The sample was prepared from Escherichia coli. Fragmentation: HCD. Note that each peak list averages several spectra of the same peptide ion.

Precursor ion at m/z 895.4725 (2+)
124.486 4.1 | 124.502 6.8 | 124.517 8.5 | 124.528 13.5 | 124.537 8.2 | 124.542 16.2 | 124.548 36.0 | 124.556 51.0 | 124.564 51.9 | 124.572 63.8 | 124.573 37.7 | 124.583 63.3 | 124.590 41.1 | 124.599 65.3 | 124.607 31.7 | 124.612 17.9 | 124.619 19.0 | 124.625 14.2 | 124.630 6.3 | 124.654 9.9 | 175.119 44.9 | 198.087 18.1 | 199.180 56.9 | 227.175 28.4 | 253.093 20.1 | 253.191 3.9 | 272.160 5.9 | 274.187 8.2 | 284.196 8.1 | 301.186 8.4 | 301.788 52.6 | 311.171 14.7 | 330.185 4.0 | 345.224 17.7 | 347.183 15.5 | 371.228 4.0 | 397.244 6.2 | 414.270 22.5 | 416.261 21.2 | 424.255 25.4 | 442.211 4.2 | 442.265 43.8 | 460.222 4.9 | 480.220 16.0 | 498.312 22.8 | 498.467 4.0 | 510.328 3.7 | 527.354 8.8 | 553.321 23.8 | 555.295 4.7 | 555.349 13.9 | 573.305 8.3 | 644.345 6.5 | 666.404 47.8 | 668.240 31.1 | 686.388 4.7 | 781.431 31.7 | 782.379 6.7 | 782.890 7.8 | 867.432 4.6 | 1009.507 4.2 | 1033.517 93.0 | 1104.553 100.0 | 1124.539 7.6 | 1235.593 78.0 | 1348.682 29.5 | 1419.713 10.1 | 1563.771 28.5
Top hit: LIGSALMAHDDLHAAVR
Posterior probability: 0.99
Alternative assignments: none close
Bond coverage: 14 of 16
Peak assignments:
| m/z | ion |
|---|---|
| 175.119 | y1 |
| 199.180 | a2 |
| 227.175 | b2 |
| 253.093 | HD internal |
| 272.160 | SAL internal |
| 274.187 | y2 |
| 284.196 | b3 |
| 345.224 | y3 |
| 371.228 | b4 |
| 414.270 | a5 |
| 416.261 | y4 |
| 424.255 | b5-H2O |
| 442.265 | b5 |
| 527.354 | a6 |
| 553.321 | y5 |
| 555.349 | b6 |
| 666.404 | y6 |
| 686.388 | b7 |
| 781.431 | y7 |
| 1009.507 | b10 |
| 1033.517 | y9 |
| 1104.553 | y10 |
| 1124.539 | b11 |
| 1235.593 | y11 |
| 1348.682 | y12 |
| 1419.713 | y13 |
| 1563.771 | y15 |